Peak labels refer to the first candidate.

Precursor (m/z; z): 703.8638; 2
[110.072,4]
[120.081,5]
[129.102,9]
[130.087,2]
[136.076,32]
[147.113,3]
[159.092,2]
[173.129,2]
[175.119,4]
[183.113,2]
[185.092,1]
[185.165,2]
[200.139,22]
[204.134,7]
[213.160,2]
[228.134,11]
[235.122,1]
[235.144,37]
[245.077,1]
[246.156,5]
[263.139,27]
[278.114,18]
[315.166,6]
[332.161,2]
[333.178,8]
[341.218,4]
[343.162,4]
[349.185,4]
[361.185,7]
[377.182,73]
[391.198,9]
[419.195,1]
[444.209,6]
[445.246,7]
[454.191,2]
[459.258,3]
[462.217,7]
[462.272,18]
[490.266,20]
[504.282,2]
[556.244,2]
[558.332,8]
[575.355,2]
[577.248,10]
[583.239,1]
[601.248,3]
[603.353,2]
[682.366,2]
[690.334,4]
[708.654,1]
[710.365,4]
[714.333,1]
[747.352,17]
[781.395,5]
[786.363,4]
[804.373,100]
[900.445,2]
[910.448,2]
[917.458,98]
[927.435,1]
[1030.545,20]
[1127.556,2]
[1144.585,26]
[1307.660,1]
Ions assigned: y1 = 147.113, y2 = 204.134, y3 = 333.178, y4 = 462.217, y5 = 577.248, y6 = 690.334, y7 = 747.352, y8 = 804.373, y9 = 917.458, y10 = 1030.545, y11 = 1144.585, y12 = 1307.660, b2 = 263.139, b3 = 377.182, b4 = 490.266, b5 = 603.353, y1-H2O = 129.102, y1-NH3 = 130.087, y3-H2O = 315.166, y4-H2O = 444.209, y8-H2O = 786.363, y11-NH3 = 1127.556, a2 = 235.144, a3 = 349.185, a4 = 462.272, a5 = 575.355, internal NI-CO = 200.139, internal NI = 228.134, internal DE = 245.077, internal YN = 278.114, internal NII = 341.218, internal GGLD = 343.162, internal YNI = 391.198, internal YNII = 504.282, imm Y = 136.076
Sequence: VYNIIGGLDEEGK - almost certain, 99%
Calculated monoisotopic mass: 1405.7089 Da; Precursor mass error: +2.9 ppm; Share of listed intensity explained: 88%; Backbone bonds with an ion: 12 of 12; Residues the ladder does not order: none

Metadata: Material from Homo sapiens was analysed. Note that fragmentation was by HCD.